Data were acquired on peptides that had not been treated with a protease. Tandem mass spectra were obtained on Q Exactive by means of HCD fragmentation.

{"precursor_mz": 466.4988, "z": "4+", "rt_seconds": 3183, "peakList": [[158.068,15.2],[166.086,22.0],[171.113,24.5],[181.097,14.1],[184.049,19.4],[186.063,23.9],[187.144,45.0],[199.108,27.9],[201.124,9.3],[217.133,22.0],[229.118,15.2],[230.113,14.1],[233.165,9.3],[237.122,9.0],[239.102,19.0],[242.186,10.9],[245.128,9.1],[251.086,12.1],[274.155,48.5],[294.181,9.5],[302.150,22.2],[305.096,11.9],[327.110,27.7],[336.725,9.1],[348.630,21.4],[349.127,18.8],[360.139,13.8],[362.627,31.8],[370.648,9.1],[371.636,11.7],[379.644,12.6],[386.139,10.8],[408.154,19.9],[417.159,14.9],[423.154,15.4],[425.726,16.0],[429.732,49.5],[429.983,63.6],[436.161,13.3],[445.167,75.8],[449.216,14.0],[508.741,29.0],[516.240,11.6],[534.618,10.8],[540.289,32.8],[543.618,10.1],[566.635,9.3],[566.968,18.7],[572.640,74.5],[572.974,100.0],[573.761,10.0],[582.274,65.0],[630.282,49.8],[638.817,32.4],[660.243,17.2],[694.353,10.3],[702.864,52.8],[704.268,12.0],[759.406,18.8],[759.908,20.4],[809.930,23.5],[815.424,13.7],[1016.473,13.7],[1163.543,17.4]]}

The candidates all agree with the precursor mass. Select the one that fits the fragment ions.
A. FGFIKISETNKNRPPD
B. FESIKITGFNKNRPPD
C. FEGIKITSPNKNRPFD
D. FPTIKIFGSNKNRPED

D, sequence FPTIKIFGSNKNRPED. Totals of matched b and y ions: 1 for A, 1 for B, 1 for C and 15 for D.

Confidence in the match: 0.99
Assigned peaks: 360.139 [y3] | 516.240 [y4] | 630.282 [y5] | 1016.473 [y9] | 508.741 [y9(2+)] | 1163.543 [y10] | 582.274 [y10(2+)] | 638.817 [y11(2+)] | 702.864 [y12(2+)] | 759.406 [y13(2+)] | 809.930 [y14(2+)] | 540.289 [y14(3+)] | 572.640 [y15(3+)] | 429.732 [y15(4+)] | 245.128 [b2] | 294.181 [b5(2+)] | 573.761 [y10-17(2+)] | 694.353 [y12-17(2+)] | 217.133 [a2] | 429.983 [y15(4+) iso1] | 572.974 [y15(3+) iso1] | 759.908 [y13(2+) iso1]